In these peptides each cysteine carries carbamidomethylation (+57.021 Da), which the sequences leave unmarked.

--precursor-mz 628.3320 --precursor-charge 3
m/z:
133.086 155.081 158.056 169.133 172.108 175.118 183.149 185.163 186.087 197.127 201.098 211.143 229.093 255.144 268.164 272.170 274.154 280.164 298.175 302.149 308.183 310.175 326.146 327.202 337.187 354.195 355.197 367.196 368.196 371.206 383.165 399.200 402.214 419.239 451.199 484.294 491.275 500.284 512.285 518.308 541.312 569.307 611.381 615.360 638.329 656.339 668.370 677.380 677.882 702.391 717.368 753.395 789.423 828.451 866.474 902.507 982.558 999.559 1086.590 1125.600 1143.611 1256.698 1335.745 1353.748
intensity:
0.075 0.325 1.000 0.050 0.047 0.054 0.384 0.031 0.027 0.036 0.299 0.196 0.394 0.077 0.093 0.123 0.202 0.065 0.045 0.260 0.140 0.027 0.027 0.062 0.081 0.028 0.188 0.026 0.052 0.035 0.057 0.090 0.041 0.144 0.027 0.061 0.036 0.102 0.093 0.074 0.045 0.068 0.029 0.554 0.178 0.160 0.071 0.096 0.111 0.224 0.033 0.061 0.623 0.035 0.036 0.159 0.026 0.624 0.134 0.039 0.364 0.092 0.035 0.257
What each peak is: y1 = 175.12 | y2 = 272.17 | y3 = 419.24 | y4 = 518.31 | y5 = 615.36 | y5^2 = 308.18 | y6 = 702.39 | y7 = 789.42 | y8 = 902.51 | y9 = 999.56 | y9^2 = 500.28 | y10 = 1086.59 | y11 = 1143.61 | y12 = 1256.70 | y13 = 1353.75 | y13^2 = 677.38 | b2 = 158.06 | b3 = 229.09 | b4 = 326.15 | b5 = 383.17 | y2-NH3 = 255.14 | y3-NH3 = 402.21 | y9-H2O^2 = 491.28 | y11-H2O = 1125.60 | y13-H2O = 1335.75 | y13-H2O^2 = 668.37 | a3 = 201.10 | int(PG) = 155.08 | int(PV-CO) = 169.13 | int(PL-CO) = 183.15 | int(PV) = 197.13 | int(PL) = 211.14 | int(PLG) = 268.16 | int(SPL-H2O) = 280.16 | int(SPL) = 298.18 | int(PGF) = 302.15 | int(PLGS) = 355.20 | int(PGFP) = 399.20 | int(PGFPL) = 512.29 | int(PGFPLG) = 569.31 | y13^2 isotope = 677.88
Putative peptide: (carb)-GGAPGFPLGSPLSSPVFPR
Estimated confidence: 99%
PTMs: carbamylation on the N-terminus; Precursor mass error: +0.2 ppm; Species: Homo sapiens; Measured neutral mass: 1881.974 Da; Stretches of unproven order: G1-G2

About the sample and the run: Sampled organism(s): Homo sapiens. Experimental condition: material: saphenous vein tissue; clinical group: varicose vein; extract: 4 M guanidine hydrochloride extract. The fragmentation method was HCD.